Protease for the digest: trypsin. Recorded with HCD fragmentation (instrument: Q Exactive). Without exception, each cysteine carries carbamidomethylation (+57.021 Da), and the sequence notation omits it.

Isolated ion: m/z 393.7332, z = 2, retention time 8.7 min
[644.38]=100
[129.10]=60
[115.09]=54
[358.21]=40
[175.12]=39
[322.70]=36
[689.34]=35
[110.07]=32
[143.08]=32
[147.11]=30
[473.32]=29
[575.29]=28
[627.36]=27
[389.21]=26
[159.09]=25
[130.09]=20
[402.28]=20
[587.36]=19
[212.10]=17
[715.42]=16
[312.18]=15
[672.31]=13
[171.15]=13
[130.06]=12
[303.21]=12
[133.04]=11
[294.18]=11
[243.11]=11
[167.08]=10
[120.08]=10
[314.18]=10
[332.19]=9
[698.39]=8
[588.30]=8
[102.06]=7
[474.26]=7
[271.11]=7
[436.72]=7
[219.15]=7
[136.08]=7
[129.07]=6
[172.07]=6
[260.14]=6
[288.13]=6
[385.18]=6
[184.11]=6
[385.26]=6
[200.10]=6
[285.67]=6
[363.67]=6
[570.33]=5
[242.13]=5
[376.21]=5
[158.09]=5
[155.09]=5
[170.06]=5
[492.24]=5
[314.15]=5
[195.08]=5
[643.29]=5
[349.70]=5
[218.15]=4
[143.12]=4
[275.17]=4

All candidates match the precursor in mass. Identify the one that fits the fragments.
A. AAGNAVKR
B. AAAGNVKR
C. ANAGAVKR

A, namely AAGNAVKR. b and y ions that find a matching peak: 14 for A, 9 for B and 8 for C.

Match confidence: almost certain, 99%
What each peak is:
175.12 → y1
303.21 → y2
402.28 → y3
473.32 → y4
587.36 → y5
294.18 → y5^2+
644.38 → y6
322.70 → y6^2+
715.42 → y7
358.21 → y7^2+
143.08 → b2
200.10 → b3
314.15 → b4
385.18 → b5
158.09 → y1-NH3
385.26 → y3-NH3
570.33 → y5-NH3
285.67 → y5-NH3^2+
627.36 → y6-NH3
314.18 → y6-NH3^2+
698.39 → y7-NH3
349.70 → y7-NH3^2+
115.09 → a2
129.07 → int. AG
172.07 → int. GN
243.11 → int. AGN